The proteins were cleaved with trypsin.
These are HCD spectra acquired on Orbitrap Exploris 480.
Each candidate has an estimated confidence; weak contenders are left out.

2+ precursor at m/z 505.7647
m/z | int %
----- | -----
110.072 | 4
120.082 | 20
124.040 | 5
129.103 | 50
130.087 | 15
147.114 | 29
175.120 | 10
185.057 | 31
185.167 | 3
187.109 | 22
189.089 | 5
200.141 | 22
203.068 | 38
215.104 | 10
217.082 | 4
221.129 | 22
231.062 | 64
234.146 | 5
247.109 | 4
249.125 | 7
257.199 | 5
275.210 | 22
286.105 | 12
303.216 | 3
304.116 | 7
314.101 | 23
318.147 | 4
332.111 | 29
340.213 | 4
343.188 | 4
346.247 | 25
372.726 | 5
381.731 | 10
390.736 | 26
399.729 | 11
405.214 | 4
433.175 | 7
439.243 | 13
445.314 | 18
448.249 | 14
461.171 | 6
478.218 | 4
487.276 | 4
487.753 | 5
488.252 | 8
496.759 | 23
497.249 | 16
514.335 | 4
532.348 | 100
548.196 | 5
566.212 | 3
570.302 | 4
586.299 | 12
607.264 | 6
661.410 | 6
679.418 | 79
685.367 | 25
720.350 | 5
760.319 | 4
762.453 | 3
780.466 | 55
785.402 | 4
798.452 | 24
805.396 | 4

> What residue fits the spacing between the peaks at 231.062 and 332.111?
The match is threonine (T): gap 101.049, residue mass 101.048.

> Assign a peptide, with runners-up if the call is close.
DDTFSVAKK
Chance of being right: 99%

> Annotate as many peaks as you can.
147.114 [y_1], 275.210 [y_2], 346.247 [y_3], 445.314 [y_4], 532.348 [y_5], 679.418 [y_6], 340.213 [y_6(2+)], 780.466 [y_7], 390.736 [y_7(2+)], 448.249 [y_8(2+)], 231.062 [b_2], 332.111 [b_3], 566.212 [b_5], 129.103 [y_1-H2O], 130.087 [y_1-NH3], 257.199 [y_2-H2O], 514.335 [y_5-H2O], 661.410 [y_6-H2O], 762.453 [y_7-H2O], 381.731 [y_7-H2O(2+)], 439.243 [y_8-H2O(2+)], 314.101 [b_3-H2O], 461.171 [b_4-H2O], 203.068 [a_2], 304.116 [a_3], 496.759 [p-H2O(2+)], 497.249 [p-NH3(2+)], 187.109 [int(SV)], 189.089 [int(DT-CO)], 200.141 [int(AK)], 217.082 [int(DT)], 221.129 [int(TF-CO)], 249.125 [int(TF)], 405.214 [int(FSVA)], 120.082 [immonium F]

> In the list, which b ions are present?
b2, b3 and b5.